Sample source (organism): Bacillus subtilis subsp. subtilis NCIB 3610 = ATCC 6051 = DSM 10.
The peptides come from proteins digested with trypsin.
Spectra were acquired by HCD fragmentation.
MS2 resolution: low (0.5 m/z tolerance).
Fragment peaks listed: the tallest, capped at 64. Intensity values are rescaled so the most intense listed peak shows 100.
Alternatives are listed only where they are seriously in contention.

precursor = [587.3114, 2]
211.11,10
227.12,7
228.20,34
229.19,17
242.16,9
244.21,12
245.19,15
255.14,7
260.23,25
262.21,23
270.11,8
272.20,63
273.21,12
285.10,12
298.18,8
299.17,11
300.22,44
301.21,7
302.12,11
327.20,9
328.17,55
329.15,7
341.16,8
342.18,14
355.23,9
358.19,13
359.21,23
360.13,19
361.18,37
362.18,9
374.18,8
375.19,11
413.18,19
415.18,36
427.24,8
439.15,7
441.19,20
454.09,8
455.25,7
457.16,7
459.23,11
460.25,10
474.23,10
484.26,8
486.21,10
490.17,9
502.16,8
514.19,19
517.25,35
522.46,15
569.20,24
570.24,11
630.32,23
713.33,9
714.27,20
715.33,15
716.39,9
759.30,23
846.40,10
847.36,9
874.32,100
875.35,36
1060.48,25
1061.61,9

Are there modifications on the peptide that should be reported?
Modifications to report: none.

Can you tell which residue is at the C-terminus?
K = lysine.

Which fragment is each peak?
262.21 y2 +DK, 361.18 y3 +V, 460.25 y4 +V, 517.25 y5 +G, 630.32 y6 +L, 759.30 y7 +E, 874.32 y8 +D, 1060.48 y9 +W, 300.22 b2 +LW, 415.18 b3 +D, 714.27 b6 +ELG, 272.20 a2, 362.18 y3 M+1, 875.35 y8 M+1, 1061.61 y9 M+1

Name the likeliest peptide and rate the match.
LWDELGVVDK
P(correct): 0.99

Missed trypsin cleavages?
None.

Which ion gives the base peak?
m/z 874.32 is identified as y8, representing the last 8 residues (DELGVVDK), charge 1+.

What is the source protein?
SPbeta prophage-derived uncharacterized protein YopQ (yopQ, O34448), residues 430 to 439.